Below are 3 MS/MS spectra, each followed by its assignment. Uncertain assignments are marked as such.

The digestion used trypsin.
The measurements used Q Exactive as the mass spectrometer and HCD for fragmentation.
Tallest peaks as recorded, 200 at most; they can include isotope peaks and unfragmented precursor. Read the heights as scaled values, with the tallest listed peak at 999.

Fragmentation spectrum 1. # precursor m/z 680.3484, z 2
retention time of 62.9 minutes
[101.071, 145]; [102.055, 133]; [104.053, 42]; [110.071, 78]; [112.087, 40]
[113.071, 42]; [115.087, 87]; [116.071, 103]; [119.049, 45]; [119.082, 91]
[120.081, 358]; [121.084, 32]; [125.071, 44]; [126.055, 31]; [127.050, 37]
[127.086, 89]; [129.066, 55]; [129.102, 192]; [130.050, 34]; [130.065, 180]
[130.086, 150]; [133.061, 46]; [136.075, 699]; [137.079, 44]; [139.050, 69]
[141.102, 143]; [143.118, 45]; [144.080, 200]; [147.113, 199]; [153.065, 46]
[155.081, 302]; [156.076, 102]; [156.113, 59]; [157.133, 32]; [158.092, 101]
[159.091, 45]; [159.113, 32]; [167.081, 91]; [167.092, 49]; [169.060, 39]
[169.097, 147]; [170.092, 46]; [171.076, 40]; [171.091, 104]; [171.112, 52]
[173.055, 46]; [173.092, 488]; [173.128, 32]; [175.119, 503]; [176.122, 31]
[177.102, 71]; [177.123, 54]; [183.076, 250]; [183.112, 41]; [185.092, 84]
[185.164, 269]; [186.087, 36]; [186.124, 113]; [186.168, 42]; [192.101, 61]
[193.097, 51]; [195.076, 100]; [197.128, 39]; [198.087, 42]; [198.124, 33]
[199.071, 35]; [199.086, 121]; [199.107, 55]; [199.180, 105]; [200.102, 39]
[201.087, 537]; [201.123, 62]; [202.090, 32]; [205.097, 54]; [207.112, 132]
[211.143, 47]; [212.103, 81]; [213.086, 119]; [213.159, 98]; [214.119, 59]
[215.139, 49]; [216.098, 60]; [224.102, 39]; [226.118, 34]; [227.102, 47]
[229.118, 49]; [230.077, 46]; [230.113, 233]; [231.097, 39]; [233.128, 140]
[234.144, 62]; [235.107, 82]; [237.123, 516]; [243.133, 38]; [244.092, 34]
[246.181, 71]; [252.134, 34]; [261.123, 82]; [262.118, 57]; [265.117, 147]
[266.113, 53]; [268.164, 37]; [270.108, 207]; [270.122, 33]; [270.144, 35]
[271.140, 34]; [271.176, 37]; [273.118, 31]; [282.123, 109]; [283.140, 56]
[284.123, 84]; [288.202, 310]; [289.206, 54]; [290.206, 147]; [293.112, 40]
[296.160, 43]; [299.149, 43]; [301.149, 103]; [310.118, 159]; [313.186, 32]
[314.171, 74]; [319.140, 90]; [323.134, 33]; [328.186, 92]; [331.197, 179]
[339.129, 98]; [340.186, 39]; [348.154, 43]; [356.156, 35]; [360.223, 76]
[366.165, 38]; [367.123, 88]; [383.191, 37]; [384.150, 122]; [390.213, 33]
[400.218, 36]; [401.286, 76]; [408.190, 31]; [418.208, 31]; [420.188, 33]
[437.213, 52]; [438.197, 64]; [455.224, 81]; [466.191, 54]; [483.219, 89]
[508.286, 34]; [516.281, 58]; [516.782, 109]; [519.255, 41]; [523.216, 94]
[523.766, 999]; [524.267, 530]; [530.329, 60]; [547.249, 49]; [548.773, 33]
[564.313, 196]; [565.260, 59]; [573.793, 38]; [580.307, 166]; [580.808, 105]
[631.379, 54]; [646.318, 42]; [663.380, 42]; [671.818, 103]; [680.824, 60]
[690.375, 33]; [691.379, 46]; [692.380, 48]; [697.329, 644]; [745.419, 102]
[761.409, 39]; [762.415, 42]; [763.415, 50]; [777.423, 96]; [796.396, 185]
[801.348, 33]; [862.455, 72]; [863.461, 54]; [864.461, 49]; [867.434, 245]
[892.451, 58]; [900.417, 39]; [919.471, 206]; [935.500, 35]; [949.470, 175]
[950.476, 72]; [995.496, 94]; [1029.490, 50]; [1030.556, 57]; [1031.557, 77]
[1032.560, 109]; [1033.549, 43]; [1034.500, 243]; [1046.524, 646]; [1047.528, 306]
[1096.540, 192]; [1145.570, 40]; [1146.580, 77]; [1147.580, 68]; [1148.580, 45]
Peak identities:
147.113 y1 +K
246.181 y2 +V
360.223 y3 +N
564.313 y5 +GF
663.380 y6 +V
777.423 y7 +N
892.451 y8 +D
949.470 y9 +G
1046.524 y10 +P
523.766 y10^2
580.307 y11^2 +L
201.087 b2 +EA
314.171 b3 +L
129.102 y1-H2O
130.086 y1-NH3
1029.490 y10-NH3
183.076 b2-H2O
296.160 b3-H2O
565.260 b6-H2O
102.055 a1
173.092 a2
268.164 internal-LPG
270.108 internal-PGD
271.140 internal-NVG
319.140 internal-GFN
383.191 internal-LPGD
384.150 internal-PGDN
418.208 internal-NVGF
483.219 internal-PGDNV
120.081 imm F
121.084 imm F M+1
202.090 b2 M+1
524.267 y10^2 M+1
580.808 y11^2 M+1
950.476 y9 M+1
1047.528 y10 M+1
Matches:
  EALPGDNVGFNVK | very strong

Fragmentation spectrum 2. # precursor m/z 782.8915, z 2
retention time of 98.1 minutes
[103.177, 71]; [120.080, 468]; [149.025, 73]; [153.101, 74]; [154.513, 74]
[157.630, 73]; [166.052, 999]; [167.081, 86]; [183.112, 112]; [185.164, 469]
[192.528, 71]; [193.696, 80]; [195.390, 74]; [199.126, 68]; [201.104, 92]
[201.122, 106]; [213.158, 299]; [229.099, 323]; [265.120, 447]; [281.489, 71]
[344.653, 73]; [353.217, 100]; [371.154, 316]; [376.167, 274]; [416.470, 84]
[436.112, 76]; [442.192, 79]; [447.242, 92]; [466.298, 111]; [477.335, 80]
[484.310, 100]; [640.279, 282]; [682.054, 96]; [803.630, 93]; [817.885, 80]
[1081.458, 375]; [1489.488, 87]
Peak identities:
166.052 y1 +M[Oxidation]
265.120 y2 +V
640.279 y5 +PMF
1081.458 y10
213.158 b2 +VI
484.310 b5 +ISA
201.122 y2-CH4SO
466.298 b5-H2O
185.164 a2
201.104 internal-PM-CO
229.099 internal-PM
371.154 internal-PSAD
376.167 internal-PMF
442.192 internal-PSADA
120.080 imm F
Matches:
  VIISAPSADAPMFVM[Oxidation] | strong

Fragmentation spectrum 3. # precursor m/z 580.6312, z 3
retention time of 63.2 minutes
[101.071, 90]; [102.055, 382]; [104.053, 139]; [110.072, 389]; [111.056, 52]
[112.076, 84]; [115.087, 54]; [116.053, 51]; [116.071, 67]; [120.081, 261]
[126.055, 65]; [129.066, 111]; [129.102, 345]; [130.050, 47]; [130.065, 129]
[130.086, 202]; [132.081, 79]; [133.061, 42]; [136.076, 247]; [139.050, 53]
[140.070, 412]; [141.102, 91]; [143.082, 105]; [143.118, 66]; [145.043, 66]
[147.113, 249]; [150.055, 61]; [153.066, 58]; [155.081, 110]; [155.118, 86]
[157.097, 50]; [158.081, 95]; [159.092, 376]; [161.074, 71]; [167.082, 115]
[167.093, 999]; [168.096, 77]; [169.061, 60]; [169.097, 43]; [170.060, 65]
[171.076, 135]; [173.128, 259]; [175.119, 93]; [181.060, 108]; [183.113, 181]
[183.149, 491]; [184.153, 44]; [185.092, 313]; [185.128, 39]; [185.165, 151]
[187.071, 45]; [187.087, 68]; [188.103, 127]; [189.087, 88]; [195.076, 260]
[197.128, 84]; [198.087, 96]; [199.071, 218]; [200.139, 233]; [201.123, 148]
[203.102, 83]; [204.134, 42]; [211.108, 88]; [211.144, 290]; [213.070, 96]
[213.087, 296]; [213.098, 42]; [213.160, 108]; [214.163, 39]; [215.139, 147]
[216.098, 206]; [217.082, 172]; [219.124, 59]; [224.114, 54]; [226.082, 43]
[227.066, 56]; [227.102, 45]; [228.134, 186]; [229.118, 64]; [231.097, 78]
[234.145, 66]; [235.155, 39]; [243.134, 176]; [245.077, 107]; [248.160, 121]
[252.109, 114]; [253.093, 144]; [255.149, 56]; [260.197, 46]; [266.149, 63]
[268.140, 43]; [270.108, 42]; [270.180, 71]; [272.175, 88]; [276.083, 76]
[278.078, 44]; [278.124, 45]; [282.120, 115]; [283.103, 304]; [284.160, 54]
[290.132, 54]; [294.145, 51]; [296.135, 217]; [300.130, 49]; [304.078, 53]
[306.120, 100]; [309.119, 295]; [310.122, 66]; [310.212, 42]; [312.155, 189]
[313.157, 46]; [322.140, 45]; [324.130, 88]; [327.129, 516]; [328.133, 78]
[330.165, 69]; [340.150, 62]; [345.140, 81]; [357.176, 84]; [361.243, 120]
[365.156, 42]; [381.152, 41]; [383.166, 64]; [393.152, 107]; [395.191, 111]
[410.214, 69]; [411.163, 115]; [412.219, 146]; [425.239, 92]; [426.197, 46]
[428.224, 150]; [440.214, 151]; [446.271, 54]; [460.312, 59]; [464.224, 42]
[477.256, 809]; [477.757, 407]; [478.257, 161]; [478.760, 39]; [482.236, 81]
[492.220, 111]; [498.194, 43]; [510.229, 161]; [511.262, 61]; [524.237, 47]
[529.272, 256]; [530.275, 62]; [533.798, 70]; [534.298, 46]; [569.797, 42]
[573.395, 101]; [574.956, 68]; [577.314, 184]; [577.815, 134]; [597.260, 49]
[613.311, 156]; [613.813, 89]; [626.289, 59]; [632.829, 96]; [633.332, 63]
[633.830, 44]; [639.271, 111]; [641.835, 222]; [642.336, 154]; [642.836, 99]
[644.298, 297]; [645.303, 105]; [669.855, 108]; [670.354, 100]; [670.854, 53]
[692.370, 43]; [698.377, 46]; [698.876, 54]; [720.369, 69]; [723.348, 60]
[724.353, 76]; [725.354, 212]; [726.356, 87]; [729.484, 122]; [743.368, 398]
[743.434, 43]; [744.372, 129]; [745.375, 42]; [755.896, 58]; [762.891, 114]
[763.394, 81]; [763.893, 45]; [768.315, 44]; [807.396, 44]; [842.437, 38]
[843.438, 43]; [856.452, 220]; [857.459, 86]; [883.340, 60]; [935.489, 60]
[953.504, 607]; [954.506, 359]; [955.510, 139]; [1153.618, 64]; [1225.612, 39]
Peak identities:
147.113 y1 +K
234.145 y2 +S
428.224 y3 +H[Carbamidomethyl]
529.272 y4 +T
644.298 y5 +D
743.368 y6 +V
856.452 y7 +L
953.504 y8 +P
477.256 y8^2
533.798 y9^2 +L
1153.618 y10 +S
577.314 y10^2
641.835 y11^2 +E
698.377 y12^2 +L
231.097 b2 +ET
345.140 b3 +N
129.102 y1-H2O
130.086 y1-NH3
410.214 y3-H2O
511.262 y4-H2O
626.289 y5-H2O
725.354 y6-H2O
935.489 y8-H2O
632.829 y11-H2O^2
213.087 b2-H2O
327.129 b3-H2O
440.214 b4-H2O
102.055 a1
203.102 a2
574.956 precursor-NH3^3
310.212 internal-PLV
312.155 internal-LES-H2O
330.165 internal-LES
357.176 internal-NLE
365.156 internal-TH[Carbamidomethyl]S-H2O
383.166 internal-TH[Carbamidomethyl]S
393.152 internal-DTH[Carbamidomethyl]-H2O
411.163 internal-DTH[Carbamidomethyl]
425.239 internal-PLVD
498.194 internal-DTH[Carbamidomethyl]S
510.229 internal-VDTH[Carbamidomethyl]
720.369 internal-PLVDTH[Carbamidomethyl]
110.072 imm H
313.157 internal-LES-H2O M+1
328.133 b3-H2O M+1
477.757 y8^2 M+1
478.257 y8^2 M+2
478.760 y8^2 M+3
530.275 y4 M+1
534.298 y9^2 M+1
577.815 y10^2 M+1
633.332 y11-H2O^2 M+1
633.830 y11-H2O^2 M+2
642.336 y11^2 M+1
642.836 y11^2 M+2
645.303 y5 M+1
698.876 y12^2 M+1
726.356 y6-H2O M+1
744.372 y6 M+1
745.375 y6 M+2
857.459 y7 M+1
954.506 y8 M+1
955.510 y8 M+2
Matches:
  ETNLESLPLVDTH[Carbamidomethyl]SK | moderate